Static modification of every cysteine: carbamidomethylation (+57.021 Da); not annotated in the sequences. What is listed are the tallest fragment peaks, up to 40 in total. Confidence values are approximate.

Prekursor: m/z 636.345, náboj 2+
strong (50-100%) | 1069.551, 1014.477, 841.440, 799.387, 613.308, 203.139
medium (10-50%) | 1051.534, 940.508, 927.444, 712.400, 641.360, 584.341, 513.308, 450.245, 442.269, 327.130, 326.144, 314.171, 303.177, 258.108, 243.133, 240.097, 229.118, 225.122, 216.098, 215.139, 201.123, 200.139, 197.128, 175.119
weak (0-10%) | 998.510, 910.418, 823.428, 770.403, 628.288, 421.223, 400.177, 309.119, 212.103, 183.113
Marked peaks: b9 = 841.440, b11 = 1069.551, y2 = 203.139, b10 = 940.508, b8 = 712.400, internal-EV = 229.118, internal-LE-CO = 215.139, internal-LE = 243.133, b6 = 584.341, b5 = 513.308, b4 = 442.269, internal-LE-H2O = 225.122, b11-H2O = 1051.534, b7 = 641.360, y3-H2O = 314.171, internal-EV-CO = 201.123, b2 = 200.139, b9-H2O = 823.428, b2-NH3 = 183.113, b9²⁺ = 421.223
Peptide call: AKLEAAGAEVELA 99%
Modifications: none
Matched intensity: 55%
Cleavages seen: 9 of 12
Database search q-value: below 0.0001
Protein match: Large ribosomal subunit protein bL12 (rplL, Q5LMQ4)
Order taken from the database: A1-K2, L3-E4, L12-A13
Looks chimeric with: EQSQWYFQR (2+), giving y1 = 175.119, b2 = 258.108, y2 = 303.177, y3 = 450.245, y4 = 613.308, y5 = 799.387, y6 = 927.444, y7 = 1014.477

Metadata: The study's record names Alteromonas macleodii and Ruegeria pomeroyi DSS-3. Proteolysis was carried out with trypsin. MS/MS acquired on Orbitrap Fusion.